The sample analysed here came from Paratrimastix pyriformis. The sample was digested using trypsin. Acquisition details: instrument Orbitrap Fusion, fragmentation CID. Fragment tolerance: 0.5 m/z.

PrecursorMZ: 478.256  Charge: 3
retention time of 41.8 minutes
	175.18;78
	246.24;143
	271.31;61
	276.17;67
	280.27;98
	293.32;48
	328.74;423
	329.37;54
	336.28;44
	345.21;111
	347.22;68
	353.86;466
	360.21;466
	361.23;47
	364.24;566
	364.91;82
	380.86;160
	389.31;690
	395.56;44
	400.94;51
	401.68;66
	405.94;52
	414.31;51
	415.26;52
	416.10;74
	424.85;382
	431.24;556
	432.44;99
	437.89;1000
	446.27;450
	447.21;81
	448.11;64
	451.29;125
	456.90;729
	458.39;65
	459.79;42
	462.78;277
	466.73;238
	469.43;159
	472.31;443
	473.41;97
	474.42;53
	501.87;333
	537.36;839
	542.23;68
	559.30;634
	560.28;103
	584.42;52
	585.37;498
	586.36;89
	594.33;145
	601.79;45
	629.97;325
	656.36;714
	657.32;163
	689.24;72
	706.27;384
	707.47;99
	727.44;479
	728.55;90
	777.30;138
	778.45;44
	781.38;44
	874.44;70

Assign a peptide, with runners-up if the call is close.
(tmt)-QGGLAAM(ox)QANAR
ID confidence: confident

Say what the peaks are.
y1+ = 175.18, y2+ = 246.24, y3+ = 360.21, y4+ = 431.24, y5+ = 559.30, y5++ = 280.27, y6+ = 706.27, y6++ = 353.86, y7+ = 777.30, y7++ = 389.31, y8++ = 424.85, b2+ = 415.26, b3+ = 472.31, b4+ = 585.37, b5+ = 656.36, b6+ = 727.44, b6++ = 364.24, b7+ = 874.44, b7++ = 437.89, b8++ = 501.87, b9++ = 537.36, b10++ = 594.33, b11++ = 629.97, y4-NH3+ = 414.31, y5-NH3+ = 542.23, y3+ 13C = 361.23, y4+ 13C = 432.44, b3+ 13C = 473.41, y5+ 13C = 560.28, b4+ 13C = 586.36, b5+ 13C = 657.32, y6+ 13C = 707.47, b6+ 13C = 728.55, y7+ 13C = 778.45

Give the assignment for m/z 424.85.
m/z 424.85: y8++, the last 8 residues (AAMQANAR), charge 2+.

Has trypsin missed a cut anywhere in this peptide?
There are none.

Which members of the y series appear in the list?
y1, y2, y3, y4, y5, y6, y7 and y8.